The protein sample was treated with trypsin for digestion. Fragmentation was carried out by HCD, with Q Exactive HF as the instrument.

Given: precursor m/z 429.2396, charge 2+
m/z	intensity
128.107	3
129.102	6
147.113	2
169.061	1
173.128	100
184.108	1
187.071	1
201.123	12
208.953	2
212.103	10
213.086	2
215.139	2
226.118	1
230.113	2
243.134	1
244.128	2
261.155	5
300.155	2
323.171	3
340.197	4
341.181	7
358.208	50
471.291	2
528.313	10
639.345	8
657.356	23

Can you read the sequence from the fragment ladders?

The precursor appears at m/z 429.2396 with charge 2+; its neutral mass is 856.465 Da.

y series, C-terminal end first, starting from the mass of water plus a proton (19.018):
y1 147.113: +128.095 = K
y2 261.155: +114.042 = N
y3 358.208: +97.053 = P
y4 471.291: +113.083 = L/I
y5 528.313: +57.022 = G
y6 657.356: +129.043 = E
From: last y ion; to: whole peptide (MH+); difference: 200.12 = a mass that would fit L/I + S, or T + V

Putting the steps together: (200.12 Da)EGLPNK. This is not a full sequence. Each L may be isoleucine.

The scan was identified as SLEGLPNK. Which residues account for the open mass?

- SL: calculated 200.116, observed 200.12
Peptide mass: 856.465 Da (calculated).

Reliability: confident
Peak labels: y1 = 147.113, y2 = 261.155, y3 = 358.208, y4 = 471.291, y5 = 528.313, y6 = 657.356, b2 = 201.123, y1-H2O = 129.102, y2-NH3 = 244.128, y3-H2O = 340.197, y3-NH3 = 341.181, y6-H2O = 639.345, a2 = 173.128, int EG-H2O = 169.061, int PN-CO = 184.108, int EG = 187.071, int PN = 212.103, int LE-CO = 215.139, int LE = 243.134, int LEG = 300.155